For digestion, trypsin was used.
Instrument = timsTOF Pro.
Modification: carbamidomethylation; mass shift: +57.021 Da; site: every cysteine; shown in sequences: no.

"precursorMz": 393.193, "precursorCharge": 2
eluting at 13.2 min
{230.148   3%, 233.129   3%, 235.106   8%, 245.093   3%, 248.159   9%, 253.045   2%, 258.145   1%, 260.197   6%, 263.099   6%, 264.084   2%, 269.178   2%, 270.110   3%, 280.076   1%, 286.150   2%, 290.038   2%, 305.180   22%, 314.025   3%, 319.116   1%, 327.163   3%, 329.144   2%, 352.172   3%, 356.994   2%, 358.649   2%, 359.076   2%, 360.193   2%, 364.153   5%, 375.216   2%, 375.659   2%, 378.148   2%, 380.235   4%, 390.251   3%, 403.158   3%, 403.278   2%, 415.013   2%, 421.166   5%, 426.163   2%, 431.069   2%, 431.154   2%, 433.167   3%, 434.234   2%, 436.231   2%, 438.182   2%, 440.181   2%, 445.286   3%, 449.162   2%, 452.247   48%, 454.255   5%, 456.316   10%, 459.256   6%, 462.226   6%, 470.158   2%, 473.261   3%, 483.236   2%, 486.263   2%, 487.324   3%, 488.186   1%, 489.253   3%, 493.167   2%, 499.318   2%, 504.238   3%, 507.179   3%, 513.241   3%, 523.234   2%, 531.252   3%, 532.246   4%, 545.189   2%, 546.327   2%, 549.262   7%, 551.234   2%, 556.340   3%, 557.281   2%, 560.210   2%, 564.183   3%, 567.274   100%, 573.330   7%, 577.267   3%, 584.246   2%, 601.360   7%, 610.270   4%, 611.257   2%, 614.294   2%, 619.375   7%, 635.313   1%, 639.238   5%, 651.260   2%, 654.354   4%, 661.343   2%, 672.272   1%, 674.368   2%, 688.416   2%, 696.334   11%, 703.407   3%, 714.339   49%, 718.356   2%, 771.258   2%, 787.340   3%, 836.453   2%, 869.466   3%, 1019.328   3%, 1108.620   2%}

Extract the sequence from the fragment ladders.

The precursor is at m/z 393.193, its charge is 2+, and its neutral mass is 784.371 Da.

y fragments, read from the C-terminus, starting with one water and one proton (19.018):
y2 248.159: +229.141 = a gap that could be K + T
y3 305.180: +57.021 = G
y4 452.247: +147.067 = F
y5 567.274: +115.027 = D
y6 714.339: +147.065 = F
From: last y ion; to: whole peptide (MH+); difference: 71.04 = A

Result: AFDFG[gap 229.141], incomplete where a mass is shown.

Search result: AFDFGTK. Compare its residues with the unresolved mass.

Gap 229.141 -> TK (229.143)
Whole peptide: calculated 784.376 Da, measured 784.371.

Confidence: very strong
Annotated peaks: 230.148 -> y2-H2O, 235.106 -> internal-FD-CO, 248.159 -> y2, 263.099 -> internal-FD, 305.180 -> y3, 421.166 -> internal-DFGT, 434.234 -> y4-H2O, 452.247 -> y4, 549.262 -> y5-H2O, 567.274 -> y5, 696.334 -> y6-H2O, 714.339 -> y6